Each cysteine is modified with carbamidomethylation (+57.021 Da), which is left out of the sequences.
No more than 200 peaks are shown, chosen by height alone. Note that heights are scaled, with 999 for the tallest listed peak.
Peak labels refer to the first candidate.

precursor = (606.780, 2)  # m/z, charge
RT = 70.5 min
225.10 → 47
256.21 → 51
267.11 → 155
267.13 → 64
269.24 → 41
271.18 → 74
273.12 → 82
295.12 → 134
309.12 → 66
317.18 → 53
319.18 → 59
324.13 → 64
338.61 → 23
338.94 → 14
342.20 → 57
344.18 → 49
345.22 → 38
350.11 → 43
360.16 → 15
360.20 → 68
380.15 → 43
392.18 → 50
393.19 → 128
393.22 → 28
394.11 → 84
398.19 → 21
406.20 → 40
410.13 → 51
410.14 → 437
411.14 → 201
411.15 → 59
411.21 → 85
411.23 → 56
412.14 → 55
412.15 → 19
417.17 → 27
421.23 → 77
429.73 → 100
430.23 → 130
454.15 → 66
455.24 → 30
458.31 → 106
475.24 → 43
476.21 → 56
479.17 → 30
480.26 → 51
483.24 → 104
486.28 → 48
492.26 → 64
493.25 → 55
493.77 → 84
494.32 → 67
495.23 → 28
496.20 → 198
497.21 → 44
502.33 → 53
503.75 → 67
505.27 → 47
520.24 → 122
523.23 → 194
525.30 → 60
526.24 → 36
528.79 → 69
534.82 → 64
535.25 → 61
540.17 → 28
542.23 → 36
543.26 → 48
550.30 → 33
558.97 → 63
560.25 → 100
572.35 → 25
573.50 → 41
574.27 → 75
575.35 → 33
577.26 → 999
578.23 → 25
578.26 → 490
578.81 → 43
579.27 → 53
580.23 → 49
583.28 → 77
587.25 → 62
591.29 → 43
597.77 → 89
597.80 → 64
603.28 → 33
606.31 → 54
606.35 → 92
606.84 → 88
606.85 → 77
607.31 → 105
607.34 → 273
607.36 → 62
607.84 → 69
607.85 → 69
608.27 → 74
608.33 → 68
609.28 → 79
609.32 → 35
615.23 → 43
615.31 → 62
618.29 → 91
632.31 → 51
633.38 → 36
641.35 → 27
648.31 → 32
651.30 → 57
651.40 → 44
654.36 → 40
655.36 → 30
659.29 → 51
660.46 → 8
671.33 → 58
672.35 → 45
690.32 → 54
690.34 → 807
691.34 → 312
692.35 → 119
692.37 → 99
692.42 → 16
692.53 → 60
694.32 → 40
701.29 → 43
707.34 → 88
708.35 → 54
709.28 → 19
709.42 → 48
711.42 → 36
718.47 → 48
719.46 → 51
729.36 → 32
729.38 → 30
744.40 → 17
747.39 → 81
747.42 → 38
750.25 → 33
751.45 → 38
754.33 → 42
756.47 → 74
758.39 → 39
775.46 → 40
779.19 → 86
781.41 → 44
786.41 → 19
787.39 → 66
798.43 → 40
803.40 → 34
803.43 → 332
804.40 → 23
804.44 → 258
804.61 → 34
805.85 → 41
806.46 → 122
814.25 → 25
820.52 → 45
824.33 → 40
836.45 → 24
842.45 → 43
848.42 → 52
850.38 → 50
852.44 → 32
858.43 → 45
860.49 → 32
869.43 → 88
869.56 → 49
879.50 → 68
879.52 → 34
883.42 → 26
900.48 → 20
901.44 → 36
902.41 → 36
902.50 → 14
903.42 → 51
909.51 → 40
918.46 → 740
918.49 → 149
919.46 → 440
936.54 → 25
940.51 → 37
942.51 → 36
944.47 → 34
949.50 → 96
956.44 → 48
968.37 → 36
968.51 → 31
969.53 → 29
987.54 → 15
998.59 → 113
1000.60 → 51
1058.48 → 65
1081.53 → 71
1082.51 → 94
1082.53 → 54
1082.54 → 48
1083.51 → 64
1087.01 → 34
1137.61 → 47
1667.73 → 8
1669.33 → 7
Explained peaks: 520.24 [y4]; 577.26 [y5]; 690.34 [y6]; 803.43 [y7]; 918.46 [y8]; 1081.53 [y9]; 295.12 [b2]; 410.14 [b3]; 523.23 [b4]; 273.12 [y2-NH3]; 560.25 [y5-NH3]; 786.41 [y7-NH3]; 393.22 [y7-H2O++]; 901.44 [y8-NH3]; 618.29 [b5-H2O]; 267.11 [a2]; 495.23 [a4]; 597.77 [prec-H2O++]; 505.27 [int. YDLI]; 578.26 [y5 iso1]; 691.34 [y6 iso1]; 692.35 [y6 iso2]; 804.44 [y7 iso1]; 919.46 [y8 iso1]; 1082.54 [y9 iso1]
Likeliest peptide: MYDLIGETDR
Probability correct: 70%
Lower-ranked matches: MYDLLGETDR (prob. 30%)
Mass alone cannot separate the I and L versions.
Measured neutral mass: 1211.545 Da

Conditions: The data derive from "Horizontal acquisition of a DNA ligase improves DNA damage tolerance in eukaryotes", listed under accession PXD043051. The sample derives from Adineta vaga. Sample details: material: whole animal soluble protein extract. The proteins underwent trypsin digestion. The instrument in this experiment was timsTOF Pro.